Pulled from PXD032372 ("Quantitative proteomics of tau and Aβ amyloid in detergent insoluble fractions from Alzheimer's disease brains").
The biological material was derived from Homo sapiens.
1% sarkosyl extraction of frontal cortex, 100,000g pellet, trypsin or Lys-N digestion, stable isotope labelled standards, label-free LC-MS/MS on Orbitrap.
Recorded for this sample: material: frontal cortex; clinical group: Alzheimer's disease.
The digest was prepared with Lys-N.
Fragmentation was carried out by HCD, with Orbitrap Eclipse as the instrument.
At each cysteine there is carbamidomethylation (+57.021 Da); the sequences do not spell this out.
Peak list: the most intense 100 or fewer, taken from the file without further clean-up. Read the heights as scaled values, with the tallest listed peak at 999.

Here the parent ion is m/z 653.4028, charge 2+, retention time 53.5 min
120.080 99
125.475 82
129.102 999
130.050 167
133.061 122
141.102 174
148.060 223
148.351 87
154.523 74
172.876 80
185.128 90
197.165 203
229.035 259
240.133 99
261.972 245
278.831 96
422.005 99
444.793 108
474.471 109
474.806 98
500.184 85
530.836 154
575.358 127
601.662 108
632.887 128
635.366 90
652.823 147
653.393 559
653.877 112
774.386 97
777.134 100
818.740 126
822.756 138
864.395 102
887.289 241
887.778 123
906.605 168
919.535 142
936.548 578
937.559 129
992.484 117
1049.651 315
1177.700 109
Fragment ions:
936.55: y9
1049.65: y10
906.61: b8
530.84: b10(2+)
919.54: y9-17
937.56: y9 iso1
133.06: y1
1177.70: y11
444.79: b8-18(2+)
240.13: b2-17
Proposed sequence: KQIPRILGPGLN
Conf.: almost certain, 99%
Molecular formula: C59H104N18O15
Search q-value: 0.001
Residues whose order the peaks leave open: P4-G8, P9-G10